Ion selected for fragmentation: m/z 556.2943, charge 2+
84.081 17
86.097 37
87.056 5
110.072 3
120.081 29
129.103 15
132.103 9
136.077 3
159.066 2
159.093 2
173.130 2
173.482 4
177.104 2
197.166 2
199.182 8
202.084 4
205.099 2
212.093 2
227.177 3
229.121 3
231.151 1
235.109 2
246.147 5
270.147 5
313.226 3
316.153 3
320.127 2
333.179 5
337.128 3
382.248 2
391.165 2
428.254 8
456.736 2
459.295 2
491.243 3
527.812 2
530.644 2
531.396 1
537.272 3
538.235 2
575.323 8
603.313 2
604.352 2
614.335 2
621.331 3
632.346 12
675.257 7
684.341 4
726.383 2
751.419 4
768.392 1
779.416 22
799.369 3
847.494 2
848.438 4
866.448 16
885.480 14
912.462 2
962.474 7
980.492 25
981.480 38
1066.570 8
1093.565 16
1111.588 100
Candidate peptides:
1. KIADFGFSNL (99%)
PTMs: none | Calculated monoisotopic mass: 1110.5710 Da | Error: +2.8 ppm | Cleavages seen: 7 of 9 | Source protein: Serine/threonine-protein kinase SIK3 (SIK3, Q9Y2K2) | Position in protein: 203-212 | Precursor neutral mass: 1110.574 Da | Residues the ladder does not order: K1-A3
Ion assignments: 132.103 is y1, 246.147 is y2, 333.179 is y3, 537.272 is y5, 684.341 is y6, 799.369 is y7, 313.226 is b3, 428.254 is b4, 575.323 is b5, 632.346 is b6, 779.416 is b7, 866.448 is b8, 980.492 is b9, 229.121 is y2-17, 316.153 is y3-17, 614.335 is b6-18, 848.438 is b8-18, 962.474 is b9-18, 604.352 is a6, 751.419 is a7, 1111.588 is precursor, 177.104 is FG-28 internal, 202.084 is SN internal, 205.099 is FG internal, 235.109 is FS internal, 320.127 is DFG internal, 391.165 is ADFG internal, 84.081 is immonium K-17, 86.097 is immonium L/I, 87.056 is immonium N, 120.081 is immonium F

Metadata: The sample analysed here came from Homo sapiens. No protease digestion was performed before the peptides were measured. Measurements were performed with Orbitrap Fusion as the instrument.